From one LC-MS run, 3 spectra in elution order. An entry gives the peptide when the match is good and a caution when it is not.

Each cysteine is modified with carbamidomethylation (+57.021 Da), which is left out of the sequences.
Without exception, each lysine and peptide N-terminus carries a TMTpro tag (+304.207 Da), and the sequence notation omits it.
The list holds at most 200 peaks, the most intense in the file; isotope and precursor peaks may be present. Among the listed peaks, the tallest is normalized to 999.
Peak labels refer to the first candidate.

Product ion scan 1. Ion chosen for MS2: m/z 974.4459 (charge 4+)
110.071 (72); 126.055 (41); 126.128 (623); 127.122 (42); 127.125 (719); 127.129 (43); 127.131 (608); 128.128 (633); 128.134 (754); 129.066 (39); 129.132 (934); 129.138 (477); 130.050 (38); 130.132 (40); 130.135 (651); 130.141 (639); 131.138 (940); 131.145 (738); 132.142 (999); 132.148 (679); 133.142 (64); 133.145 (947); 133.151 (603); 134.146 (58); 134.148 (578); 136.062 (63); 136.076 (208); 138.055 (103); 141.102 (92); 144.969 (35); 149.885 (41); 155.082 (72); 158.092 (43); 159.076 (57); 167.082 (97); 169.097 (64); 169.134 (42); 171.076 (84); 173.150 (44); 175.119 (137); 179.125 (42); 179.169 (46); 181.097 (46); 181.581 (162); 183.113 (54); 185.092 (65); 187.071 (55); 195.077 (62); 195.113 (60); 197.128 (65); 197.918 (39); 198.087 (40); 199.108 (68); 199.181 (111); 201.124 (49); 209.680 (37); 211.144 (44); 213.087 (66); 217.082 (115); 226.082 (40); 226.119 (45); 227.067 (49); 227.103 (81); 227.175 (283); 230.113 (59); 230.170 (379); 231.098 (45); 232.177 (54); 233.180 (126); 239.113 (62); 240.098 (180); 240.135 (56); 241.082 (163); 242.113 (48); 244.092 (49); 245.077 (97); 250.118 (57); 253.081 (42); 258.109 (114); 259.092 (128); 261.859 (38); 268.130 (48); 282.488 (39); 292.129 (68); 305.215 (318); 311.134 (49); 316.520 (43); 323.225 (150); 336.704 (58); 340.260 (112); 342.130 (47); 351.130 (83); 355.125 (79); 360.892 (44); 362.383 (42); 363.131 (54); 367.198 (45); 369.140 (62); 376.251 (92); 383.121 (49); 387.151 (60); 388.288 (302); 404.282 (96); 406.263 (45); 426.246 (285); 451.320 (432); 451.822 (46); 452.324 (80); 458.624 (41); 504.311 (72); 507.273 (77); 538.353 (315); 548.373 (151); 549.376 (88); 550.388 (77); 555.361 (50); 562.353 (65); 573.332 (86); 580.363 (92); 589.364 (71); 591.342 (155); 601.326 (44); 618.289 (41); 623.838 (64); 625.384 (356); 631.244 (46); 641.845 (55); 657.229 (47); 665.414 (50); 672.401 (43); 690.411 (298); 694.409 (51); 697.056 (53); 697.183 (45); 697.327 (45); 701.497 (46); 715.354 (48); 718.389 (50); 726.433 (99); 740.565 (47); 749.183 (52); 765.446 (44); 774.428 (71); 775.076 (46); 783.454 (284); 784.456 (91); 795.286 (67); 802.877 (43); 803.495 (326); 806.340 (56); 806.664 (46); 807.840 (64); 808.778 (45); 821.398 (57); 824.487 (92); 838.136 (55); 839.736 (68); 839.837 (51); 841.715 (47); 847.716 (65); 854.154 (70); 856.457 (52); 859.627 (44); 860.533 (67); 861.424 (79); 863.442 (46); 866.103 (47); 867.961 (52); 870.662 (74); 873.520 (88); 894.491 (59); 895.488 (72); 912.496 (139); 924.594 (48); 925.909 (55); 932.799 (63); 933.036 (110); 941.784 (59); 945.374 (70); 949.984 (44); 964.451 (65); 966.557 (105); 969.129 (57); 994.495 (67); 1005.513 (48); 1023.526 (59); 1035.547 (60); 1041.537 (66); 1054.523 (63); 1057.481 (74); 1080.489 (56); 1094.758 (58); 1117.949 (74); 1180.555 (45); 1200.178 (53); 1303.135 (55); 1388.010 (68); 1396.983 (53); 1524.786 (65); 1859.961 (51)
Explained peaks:
175.119  y(1)
426.246  y(4)
376.251  b(1)
504.311  b(2)
591.342  b(3)
690.411  b(4)
803.495  b(5)
966.557  b(6)
1524.786  b(11)
158.092  y(1)-NH3
964.451  y(19)-H3PO4^2
573.332  b(3)-H2O
672.401  b(4)-H2O
136.076  Imm-Y
305.215  cleaved tag
126.128  reporter
127.122  reporter
127.125  reporter
127.129  reporter
127.131  reporter
128.128  reporter
128.134  reporter
129.132  reporter
129.138  reporter
130.132  reporter
130.135  reporter
130.141  reporter
131.138  reporter
131.145  reporter
132.142  reporter
132.148  reporter
133.142  reporter
133.145  reporter
133.151  reporter
134.146  reporter
134.148  reporter
Peptide matches: {"AQSVLYQSDLDESESCTAEDGATSRPLSS[Phospho]PPGR": "75%", "AQSVLYQSDLDESESCTAEDGATSRPLS[Phospho]SPPGR": "15%"}
Species: Homo sapiens
Measured neutral mass: 3893.754 Da

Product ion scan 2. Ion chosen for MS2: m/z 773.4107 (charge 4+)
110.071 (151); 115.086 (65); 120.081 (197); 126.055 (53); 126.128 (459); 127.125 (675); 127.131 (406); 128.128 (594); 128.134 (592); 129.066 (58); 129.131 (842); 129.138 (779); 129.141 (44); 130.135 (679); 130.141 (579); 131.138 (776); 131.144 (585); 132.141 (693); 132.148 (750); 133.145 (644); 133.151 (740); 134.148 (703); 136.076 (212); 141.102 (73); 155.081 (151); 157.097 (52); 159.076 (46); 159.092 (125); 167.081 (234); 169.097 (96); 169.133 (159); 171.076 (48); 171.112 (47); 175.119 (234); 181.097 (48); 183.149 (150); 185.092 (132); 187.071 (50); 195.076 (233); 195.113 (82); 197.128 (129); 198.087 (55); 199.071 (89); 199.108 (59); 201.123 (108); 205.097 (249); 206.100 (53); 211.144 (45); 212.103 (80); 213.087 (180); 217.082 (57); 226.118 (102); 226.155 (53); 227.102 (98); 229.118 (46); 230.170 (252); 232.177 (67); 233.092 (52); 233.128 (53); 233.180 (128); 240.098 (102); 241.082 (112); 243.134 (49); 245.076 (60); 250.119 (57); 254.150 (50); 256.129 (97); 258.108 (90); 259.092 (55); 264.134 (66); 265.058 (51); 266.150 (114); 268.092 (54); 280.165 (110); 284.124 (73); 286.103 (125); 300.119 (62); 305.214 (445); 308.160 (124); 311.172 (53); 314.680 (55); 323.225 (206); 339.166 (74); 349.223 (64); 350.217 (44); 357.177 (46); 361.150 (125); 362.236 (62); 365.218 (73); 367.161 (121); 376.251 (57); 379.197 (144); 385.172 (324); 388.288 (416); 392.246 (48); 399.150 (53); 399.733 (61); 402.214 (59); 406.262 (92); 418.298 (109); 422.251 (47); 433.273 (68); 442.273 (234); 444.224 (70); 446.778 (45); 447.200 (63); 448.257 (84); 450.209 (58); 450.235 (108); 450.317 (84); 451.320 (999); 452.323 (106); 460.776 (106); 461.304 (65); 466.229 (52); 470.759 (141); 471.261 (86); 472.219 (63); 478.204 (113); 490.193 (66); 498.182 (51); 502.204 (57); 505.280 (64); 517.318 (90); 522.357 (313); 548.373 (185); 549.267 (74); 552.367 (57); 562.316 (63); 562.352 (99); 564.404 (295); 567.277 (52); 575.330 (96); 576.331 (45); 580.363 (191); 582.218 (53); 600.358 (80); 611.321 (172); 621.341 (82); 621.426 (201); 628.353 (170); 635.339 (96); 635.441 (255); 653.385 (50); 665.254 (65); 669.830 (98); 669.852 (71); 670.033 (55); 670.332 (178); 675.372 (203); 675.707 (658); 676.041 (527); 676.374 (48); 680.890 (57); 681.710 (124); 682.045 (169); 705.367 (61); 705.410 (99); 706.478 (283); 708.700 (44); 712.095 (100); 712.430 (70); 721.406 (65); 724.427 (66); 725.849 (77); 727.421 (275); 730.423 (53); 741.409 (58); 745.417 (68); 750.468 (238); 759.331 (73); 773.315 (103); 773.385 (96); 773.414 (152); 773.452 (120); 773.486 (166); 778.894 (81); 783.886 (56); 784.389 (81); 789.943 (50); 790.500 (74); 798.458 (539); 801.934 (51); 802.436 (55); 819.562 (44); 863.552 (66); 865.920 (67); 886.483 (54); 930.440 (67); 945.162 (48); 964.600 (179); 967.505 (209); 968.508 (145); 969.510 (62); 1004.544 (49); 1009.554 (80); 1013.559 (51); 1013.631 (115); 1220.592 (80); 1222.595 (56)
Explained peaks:
451.320  y(1)
564.404  y(2)
635.441  y(3)
706.478  y(4)
819.562  y(5)
442.273  b(1)
628.353  b(2)
314.680  b(2)^2
727.421  b(3)
798.458  b(4)
399.733  b(4)^2
448.257  b(5)^2
1009.554  b(7)
505.280  b(7)^2
635.339  b(9)^2
778.894  b(12)^2
669.852  b(10)-H2O^2
705.367  b(11)-H2O^2
600.358  a(2)
773.414  precursor^4
212.103  internal PGG
226.118  internal APG
254.150  internal PGV
256.129  internal TPG
385.172  internal ETPG
472.219  internal PGGPY
110.071  Imm-H
136.076  Imm-Y
159.092  Imm-W
305.214  cleaved tag
126.128  reporter
127.125  reporter
127.131  reporter
128.128  reporter
128.134  reporter
129.131  reporter
129.138  reporter
129.141  reporter
130.135  reporter
130.141  reporter
131.138  reporter
131.144  reporter
132.141  reporter
132.148  reporter
133.145  reporter
133.151  reporter
134.148  reporter
452.323  y(1) isotope
Peptide matches: {"HWVAPGGPYSAETPGVPS[Phospho]PIAALK": "55%", "HWVAPGGPYSAET[Phospho]PGVPSPIAALK": "35%", "HWVAPGGPYS[Phospho]AETPGVPSPIAALK": "10%"}
Species: Homo sapiens
Measured neutral mass: 3089.614 Da

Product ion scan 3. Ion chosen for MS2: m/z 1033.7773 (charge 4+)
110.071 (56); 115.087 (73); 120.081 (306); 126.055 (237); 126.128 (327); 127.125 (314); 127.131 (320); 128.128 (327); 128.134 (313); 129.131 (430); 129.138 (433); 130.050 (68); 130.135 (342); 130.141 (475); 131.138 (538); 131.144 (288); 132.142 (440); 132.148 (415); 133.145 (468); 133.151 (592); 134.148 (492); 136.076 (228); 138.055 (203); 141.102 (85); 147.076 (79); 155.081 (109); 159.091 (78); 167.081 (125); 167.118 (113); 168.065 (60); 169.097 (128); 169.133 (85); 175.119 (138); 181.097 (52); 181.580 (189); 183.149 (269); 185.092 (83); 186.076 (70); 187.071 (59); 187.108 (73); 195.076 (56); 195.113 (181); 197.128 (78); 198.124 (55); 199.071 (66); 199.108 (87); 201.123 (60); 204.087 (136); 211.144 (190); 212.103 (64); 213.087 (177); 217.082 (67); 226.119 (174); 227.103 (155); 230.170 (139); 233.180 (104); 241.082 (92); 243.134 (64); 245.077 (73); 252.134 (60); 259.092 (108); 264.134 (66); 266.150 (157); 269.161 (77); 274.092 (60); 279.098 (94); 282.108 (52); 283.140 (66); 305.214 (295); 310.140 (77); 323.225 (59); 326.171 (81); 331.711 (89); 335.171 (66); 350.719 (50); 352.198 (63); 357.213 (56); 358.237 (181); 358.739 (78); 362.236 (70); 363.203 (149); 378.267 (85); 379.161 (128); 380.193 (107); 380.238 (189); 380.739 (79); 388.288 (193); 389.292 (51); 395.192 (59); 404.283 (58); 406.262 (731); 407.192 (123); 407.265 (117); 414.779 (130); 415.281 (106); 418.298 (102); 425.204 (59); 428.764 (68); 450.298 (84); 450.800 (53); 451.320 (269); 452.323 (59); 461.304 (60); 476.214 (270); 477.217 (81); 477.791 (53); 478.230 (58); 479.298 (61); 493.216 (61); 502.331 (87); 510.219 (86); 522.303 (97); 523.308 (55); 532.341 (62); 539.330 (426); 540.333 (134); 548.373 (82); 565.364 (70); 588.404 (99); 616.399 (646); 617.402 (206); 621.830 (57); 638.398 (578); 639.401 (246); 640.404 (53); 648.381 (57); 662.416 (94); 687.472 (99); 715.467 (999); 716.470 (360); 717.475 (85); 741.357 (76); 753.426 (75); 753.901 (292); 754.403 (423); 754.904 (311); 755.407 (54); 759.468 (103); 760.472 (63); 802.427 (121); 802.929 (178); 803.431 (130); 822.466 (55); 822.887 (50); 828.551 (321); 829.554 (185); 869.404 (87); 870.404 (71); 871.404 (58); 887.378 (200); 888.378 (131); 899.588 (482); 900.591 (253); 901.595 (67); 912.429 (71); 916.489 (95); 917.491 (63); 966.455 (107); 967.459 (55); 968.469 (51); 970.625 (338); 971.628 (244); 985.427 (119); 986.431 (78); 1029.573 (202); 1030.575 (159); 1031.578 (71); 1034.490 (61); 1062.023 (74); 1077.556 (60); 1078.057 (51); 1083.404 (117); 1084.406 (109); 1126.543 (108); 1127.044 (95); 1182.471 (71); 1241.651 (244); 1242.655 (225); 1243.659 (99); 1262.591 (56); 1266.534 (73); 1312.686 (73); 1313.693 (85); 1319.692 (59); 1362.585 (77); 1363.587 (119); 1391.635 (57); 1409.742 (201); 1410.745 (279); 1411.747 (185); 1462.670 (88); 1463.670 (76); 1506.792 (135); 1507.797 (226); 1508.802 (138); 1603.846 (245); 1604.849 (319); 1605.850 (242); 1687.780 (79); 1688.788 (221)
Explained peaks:
175.119  y(1)
539.330  y(5)
638.398  y(6)
753.426  y(7)
916.489  y(8)
1029.573  y(9)
1241.651  y(11)
1312.686  y(12)
1409.742  y(13)
1506.792  y(14)
753.901  y(14)^2
1603.846  y(15)
802.427  y(15)^2
406.262  b(1)
616.399  b(3)
715.467  b(4)
828.551  b(5)
899.588  b(6)
970.625  b(7)
522.303  y(5)-NH3
378.267  a(1)
588.404  a(3)
687.472  a(4)
252.134  internal PPG
266.150  internal APP
310.140  internal PPD
326.171  internal PDL
363.203  internal APPP
395.192  internal PPAE
407.192  internal PPPD
478.230  internal PPAPD
510.219  internal PPAED
136.076  Imm-Y
305.214  cleaved tag
126.128  reporter
127.125  reporter
127.131  reporter
128.128  reporter
128.134  reporter
129.131  reporter
129.138  reporter
130.135  reporter
130.141  reporter
131.138  reporter
131.144  reporter
132.142  reporter
132.148  reporter
133.145  reporter
133.151  reporter
134.148  reporter
407.265  b(1) isotope
523.308  y(5)-NH3 isotope
540.333  y(5) isotope
617.402  b(3) isotope
639.401  y(6) isotope
640.404  y(6) 2nd isotope
716.470  b(4) isotope
717.475  b(4) 2nd isotope
754.403  y(14)^2 isotope
754.904  y(14)^2 2nd isotope
755.407  y(14)^2 3rd isotope
802.929  y(15)^2 isotope
803.431  y(15)^2 2nd isotope
829.554  b(5) isotope
900.591  b(6) isotope
901.595  b(6) 2nd isotope
917.491  y(8) isotope
971.628  b(7) isotope
1030.575  y(9) isotope
1031.578  y(9) 2nd isotope
1242.655  y(11) isotope
1243.659  y(11) 2nd isotope
1313.693  y(12) isotope
1410.745  y(13) isotope
1411.747  y(13) 2nd isotope
1507.797  y(14) isotope
1508.802  y(14) 2nd isotope
1604.849  y(15) isotope
1605.850  y(15) 2nd isotope
Peptide matches: {"TPLVLAAPPPDS[Phospho]PPAEDVYDVPPPAPDLYDVPPGLR": "80%", "TPLVLAAPPPDSPPAEDVY[Phospho]DVPPPAPDLYDVPPGLR": "10%"}
Species: Homo sapiens
Measured neutral mass: 4131.080 Da

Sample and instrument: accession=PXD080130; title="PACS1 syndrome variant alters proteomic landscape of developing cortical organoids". Organism of origin: Homo sapiens. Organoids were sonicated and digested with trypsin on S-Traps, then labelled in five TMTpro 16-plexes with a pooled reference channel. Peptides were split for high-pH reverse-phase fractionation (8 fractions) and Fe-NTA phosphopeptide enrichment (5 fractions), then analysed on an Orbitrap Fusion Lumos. Recorded for this sample: material: cortical organoids. The peptides come from proteins digested with trypsin. Acquisition: HCD on Orbitrap Fusion Lumos.